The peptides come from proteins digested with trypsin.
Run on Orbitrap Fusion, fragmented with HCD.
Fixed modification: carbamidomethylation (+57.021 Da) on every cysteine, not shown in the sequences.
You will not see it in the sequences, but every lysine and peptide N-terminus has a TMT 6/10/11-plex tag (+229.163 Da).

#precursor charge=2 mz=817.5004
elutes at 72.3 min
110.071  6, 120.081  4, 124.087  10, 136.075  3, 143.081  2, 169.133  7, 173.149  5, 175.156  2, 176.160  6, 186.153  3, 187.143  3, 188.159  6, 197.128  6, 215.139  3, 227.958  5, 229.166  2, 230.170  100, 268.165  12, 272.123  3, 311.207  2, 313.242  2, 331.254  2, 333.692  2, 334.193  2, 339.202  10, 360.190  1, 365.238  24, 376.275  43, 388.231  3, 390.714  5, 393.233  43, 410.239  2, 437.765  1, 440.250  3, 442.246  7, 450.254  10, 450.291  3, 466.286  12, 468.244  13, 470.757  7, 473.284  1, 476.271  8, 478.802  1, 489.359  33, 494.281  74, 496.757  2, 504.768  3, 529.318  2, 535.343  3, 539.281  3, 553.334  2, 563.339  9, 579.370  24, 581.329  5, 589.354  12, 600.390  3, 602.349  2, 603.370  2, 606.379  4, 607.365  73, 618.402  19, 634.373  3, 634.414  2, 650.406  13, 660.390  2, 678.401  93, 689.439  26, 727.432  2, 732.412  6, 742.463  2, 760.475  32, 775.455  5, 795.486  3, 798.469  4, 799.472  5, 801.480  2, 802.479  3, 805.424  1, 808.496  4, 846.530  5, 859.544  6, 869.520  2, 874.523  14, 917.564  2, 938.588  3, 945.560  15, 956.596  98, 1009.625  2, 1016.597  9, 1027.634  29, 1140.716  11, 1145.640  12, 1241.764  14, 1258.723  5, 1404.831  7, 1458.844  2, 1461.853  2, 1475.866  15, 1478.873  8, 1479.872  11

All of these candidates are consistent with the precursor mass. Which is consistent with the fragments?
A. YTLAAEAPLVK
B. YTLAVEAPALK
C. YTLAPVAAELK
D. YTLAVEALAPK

YTLAPVAAELK (C).

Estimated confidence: 0.99
Fragment matches:
ion	m/z
imm Y	136.075
internal AA	143.081
internal PV-CO	169.133
internal TL-CO	187.143
internal PV	197.128
internal TL	215.139
tag ion	230.170
internal APV	268.165
internal AAE	272.123
internal APVA	339.202
a1	365.238
y1	376.275
b1	393.233
a2	466.286
internal PVAAE	468.244
b2-H2O	476.271
y7²⁺	478.802
y2	489.359
b2	494.281
a3	579.370
internal PVAAEL	581.329
b3-H2O	589.354
y3-H2O	600.390
b3	607.365
y3	618.402
a4	650.406
b4-H2O	660.390
b4	678.401
y4	689.439
y5-H2O	742.463
y5	760.475
b5	775.455
parent-H2O²⁺	808.496
a6	846.530
y6	859.544
b6	874.523
a7	917.564
y7-H2O	938.588
b7	945.560
y7	956.596
y8-H2O	1009.625
b8	1016.597
y8	1027.634
y9	1140.716
b9	1145.640
y10	1241.764
b10	1258.723